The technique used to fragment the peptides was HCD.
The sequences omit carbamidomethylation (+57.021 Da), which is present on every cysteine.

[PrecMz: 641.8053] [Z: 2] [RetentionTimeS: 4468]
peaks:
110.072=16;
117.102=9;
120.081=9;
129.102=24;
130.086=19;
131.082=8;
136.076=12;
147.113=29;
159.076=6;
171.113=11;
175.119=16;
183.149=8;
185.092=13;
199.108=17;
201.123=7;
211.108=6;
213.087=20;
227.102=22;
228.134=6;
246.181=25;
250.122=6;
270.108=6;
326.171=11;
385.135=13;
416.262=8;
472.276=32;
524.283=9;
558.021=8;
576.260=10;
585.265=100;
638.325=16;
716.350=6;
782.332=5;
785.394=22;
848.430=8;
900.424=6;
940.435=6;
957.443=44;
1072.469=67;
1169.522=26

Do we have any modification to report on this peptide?
The answer is no.

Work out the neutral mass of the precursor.
The neutral mass is 1281.596 Da, from (m/z − 1.00728) × 2.

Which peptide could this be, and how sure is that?
IPDGDFNSYVR - 0.99

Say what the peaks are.
immonium F 120.08; immonium Y 136.08; y1 175.12; a2 183.15; int PD-CO 185.09; int PD 213.09; int PDG 270.11; b3 326.17; int PDGD 385.14; y4 524.28; y10-H2O 2+ 576.26; y10 2+ 585.27; y5 638.33; y6 785.39; y7 900.42; y8 957.44; y9 1072.47; y10 1169.52

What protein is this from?
Complement C4-A (C4A, P0C0L4), residues 969 to 979 (shared; other genes: 1).

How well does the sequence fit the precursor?
Expected m/z 641.8068; deviation -2.3 ppm.

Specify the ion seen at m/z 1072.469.
The identity of the m/z 1072.469 peak is y9: the last 9 residues (DGDFNSYVR), charge 1+.